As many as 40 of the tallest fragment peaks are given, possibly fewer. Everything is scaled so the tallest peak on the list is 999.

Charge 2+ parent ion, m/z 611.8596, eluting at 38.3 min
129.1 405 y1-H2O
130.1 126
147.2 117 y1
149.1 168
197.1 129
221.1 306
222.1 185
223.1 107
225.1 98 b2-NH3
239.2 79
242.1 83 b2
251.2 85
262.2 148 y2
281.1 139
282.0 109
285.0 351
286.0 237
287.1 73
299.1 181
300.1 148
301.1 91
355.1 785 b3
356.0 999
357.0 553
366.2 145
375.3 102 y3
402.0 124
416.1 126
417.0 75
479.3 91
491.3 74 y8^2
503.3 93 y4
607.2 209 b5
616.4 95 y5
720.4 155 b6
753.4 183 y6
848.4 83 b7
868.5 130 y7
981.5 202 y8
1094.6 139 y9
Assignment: KLLDHLQLDK
Probability: 99%
Mods: none | Elemental formula: C55H95N15O16 | Mass error: -2.8 ppm | Intensity explained: 40% | Bonds covered: 9 of 9 | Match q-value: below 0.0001 | Residues the ladder does not order: none

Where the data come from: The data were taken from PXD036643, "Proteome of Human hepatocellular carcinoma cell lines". Sample from Homo sapiens. Sample conditions: run type: fraction series; strain: HCCLM3; material: cultured cells; health: hepatocellular carcinoma; medium: DMEM with 10% fetal bovine serum; extract: whole-cell lysate tryptic peptides, high-pH reversed-phase fractionated; fraction: 5. Digestion protease: trypsin. Precursors were fragmented using HCD; instrument: Q Exactive HF. Expect fragment mass errors of up to 0.5 m/z.